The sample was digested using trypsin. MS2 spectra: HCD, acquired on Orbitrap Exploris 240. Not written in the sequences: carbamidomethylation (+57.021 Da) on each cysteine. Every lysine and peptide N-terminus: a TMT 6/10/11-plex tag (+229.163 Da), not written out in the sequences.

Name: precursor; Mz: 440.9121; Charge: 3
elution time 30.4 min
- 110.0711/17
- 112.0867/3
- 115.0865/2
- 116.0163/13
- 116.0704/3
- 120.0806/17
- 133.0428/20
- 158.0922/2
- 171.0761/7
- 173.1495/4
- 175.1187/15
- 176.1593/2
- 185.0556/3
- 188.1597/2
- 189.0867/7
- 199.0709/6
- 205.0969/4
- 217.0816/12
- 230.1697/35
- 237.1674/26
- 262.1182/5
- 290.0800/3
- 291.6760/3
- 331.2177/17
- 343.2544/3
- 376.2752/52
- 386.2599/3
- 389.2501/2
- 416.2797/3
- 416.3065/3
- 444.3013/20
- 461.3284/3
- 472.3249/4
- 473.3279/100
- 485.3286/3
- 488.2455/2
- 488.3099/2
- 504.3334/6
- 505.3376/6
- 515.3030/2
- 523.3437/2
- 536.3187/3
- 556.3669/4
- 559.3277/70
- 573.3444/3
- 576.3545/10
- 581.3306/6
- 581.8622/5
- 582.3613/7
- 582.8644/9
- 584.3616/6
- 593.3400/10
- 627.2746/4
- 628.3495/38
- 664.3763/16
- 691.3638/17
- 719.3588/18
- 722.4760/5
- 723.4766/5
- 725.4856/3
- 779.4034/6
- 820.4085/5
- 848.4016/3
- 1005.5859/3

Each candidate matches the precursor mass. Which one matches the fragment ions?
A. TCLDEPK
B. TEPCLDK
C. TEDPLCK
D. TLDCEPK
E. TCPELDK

The answer is D. b and y ions matched: 6 for A, 2 for B, 2 for C, 8 for D and 2 for E.

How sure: confident
Interpreted peaks: y1 at 376.2752, y2 at 473.3279, y2 2+ at 237.1674, b1 at 331.2177, b2 at 444.3013, b3 at 559.3277, b4 at 719.3588, b5 at 848.4016, y3-H2O at 584.3616, a2 at 416.3065, a4 at 691.3638, a5 at 820.4085, CE internal at 290.0800, imm. C(cam) at 133.0428, tag ion at 230.1697